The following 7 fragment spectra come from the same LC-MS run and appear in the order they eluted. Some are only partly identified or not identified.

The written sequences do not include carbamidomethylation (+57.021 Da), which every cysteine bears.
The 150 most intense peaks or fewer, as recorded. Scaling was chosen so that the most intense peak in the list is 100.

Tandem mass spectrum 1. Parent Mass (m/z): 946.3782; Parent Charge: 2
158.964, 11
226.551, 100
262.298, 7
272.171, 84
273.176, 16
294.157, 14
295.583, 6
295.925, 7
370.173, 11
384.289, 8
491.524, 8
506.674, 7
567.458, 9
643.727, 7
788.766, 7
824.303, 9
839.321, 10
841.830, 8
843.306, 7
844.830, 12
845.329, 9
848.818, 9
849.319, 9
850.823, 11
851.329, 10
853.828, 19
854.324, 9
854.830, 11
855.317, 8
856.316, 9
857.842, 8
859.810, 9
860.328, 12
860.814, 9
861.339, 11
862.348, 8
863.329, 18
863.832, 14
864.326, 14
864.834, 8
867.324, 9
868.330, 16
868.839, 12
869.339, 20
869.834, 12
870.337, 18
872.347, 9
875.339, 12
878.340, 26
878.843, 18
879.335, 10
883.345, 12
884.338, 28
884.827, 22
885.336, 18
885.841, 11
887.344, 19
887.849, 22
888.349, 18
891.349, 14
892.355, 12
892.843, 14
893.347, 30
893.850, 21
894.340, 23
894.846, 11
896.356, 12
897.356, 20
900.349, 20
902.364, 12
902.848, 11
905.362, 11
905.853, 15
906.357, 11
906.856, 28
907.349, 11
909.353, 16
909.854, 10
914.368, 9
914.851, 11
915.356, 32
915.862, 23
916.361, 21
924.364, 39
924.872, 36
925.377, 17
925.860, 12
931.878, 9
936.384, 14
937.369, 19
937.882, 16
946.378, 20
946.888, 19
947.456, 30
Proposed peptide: no confident match

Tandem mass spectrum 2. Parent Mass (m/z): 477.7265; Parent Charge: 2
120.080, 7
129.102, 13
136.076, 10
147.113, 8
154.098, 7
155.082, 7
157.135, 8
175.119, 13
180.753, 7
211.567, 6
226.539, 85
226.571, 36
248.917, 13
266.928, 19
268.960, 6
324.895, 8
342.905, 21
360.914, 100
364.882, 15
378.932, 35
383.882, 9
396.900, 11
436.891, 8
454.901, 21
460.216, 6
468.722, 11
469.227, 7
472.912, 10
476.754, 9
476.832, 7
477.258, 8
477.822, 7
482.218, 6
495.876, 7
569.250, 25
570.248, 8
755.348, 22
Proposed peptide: QASVSFCR
Probability correct: 85%
Monoisotopic mass: 953.4389 Da | Protein: 60S ribosomal export protein NMD3 (FOMPIDRAFT_1038246, S8DU21) | Stretches of unproven order: Q1-A2, S3-V4, F6-C7
Fragment ions: 175.12 = y1, 482.22 = y3, 569.25 = y4, 755.35 = y6, 468.72 = p-H2O 2+, 120.08 = F immonium, 469.23 = p-H2O 2+ isotope, 570.25 = y4 isotope

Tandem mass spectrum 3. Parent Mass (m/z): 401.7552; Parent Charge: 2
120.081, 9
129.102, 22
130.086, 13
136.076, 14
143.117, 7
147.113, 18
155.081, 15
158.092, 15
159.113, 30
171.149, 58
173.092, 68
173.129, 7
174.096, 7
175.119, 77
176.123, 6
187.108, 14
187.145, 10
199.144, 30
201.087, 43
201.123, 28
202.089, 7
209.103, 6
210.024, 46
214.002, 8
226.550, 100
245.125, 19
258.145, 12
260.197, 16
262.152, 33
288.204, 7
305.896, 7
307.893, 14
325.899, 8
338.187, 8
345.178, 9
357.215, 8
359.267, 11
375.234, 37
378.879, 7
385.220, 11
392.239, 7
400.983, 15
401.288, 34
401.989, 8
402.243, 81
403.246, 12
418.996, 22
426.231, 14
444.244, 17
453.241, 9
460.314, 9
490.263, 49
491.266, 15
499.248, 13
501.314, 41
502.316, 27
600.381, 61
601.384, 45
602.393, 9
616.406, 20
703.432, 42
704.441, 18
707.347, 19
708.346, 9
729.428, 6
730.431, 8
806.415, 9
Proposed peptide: VSGVTVIK
Probability correct: 90%
Monoisotopic mass: 801.4960 Da | Protein: Mitochondrial carrier protein (FOMPIDRAFT_1025127, S8E1H9) | Stretches of unproven order: G3-V4
Fragment ions: 147.11 = y1, 260.20 = y2, 359.27 = y3, 460.31 = y4, 616.41 = y6, 703.43 = y7, 187.11 = b2, 444.24 = b5, 129.10 = y1-H2O, 130.09 = y1-NH3, 426.23 = b5-H2O, 159.11 = a2, 704.44 = y7 isotope

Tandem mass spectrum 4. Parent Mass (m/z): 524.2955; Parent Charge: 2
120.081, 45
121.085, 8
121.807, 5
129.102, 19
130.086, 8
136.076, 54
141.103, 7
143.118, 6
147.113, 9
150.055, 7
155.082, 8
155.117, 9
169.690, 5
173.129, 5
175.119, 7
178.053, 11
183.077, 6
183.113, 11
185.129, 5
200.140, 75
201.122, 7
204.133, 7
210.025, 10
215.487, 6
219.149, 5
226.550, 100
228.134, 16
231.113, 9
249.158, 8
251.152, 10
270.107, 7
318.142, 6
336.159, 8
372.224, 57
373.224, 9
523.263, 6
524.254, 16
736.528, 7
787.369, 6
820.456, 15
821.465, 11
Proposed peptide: NISFTIPAGK
Probability correct: 80%
Fragment ions: 147.11 = y1, 204.13 = y2, 372.22 = y4, 820.46 = y8, 228.13 = b2, 129.10 = y1-H2O, 130.09 = y1-NH3, 200.14 = a2, 120.08 = F immonium, 121.09 = F immonium isotope, 373.22 = y4 isotope, 821.47 = y8 isotope

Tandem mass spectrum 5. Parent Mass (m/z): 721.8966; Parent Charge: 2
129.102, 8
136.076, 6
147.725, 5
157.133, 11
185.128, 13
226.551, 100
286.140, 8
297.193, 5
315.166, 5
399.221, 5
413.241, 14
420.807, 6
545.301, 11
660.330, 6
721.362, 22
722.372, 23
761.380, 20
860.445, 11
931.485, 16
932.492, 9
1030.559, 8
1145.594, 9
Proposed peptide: ALLDVAVTDGNNLK
Probability correct: 85%
Other contenders: ALLDVAVSEGNNLK (prob. 10%)
Monoisotopic mass: 1441.7777 Da | Protein: SEC7 domain-containing protein (FOMPIDRAFT_149899, S8FQX6) | Stretches of unproven order: A1-L2, G10-K14
Fragment ions (best match): 545.30 = y5, 660.33 = y6, 761.38 = y7, 860.45 = y8, 931.49 = y9, 1030.56 = y10, 1145.59 = y11, 185.13 = b2, 413.24 = b4, 129.10 = y1-H2O, 157.13 = a2, 286.14 = int. DVA, 932.49 = y9 isotope

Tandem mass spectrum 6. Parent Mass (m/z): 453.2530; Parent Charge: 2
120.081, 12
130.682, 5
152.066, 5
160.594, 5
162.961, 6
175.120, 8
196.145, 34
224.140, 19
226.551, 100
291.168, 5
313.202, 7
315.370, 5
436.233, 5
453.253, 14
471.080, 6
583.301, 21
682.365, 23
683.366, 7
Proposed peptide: no peptide assigned

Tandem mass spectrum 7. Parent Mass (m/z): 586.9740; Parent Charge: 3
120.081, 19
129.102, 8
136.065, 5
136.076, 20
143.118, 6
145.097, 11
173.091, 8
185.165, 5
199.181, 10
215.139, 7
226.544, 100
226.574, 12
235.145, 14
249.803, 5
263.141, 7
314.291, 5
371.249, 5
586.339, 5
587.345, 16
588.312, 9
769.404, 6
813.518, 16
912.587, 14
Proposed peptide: no peptide assigned

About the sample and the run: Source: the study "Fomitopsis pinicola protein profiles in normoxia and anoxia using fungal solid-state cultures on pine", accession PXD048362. The sample was prepared from Fomitopsis pinicola. Shotgun proteomics compared the brown-rot fungus Fomitopsis pinicola grown in solid-state culture on pine wood under normoxia (air) and anoxia (nitrogen). The aim was to characterise the molecular changes, including wood-degrading enzymes, induced by each atmosphere. The digesting enzyme was trypsin. Acquisition instrument: Orbitrap Exploris 480.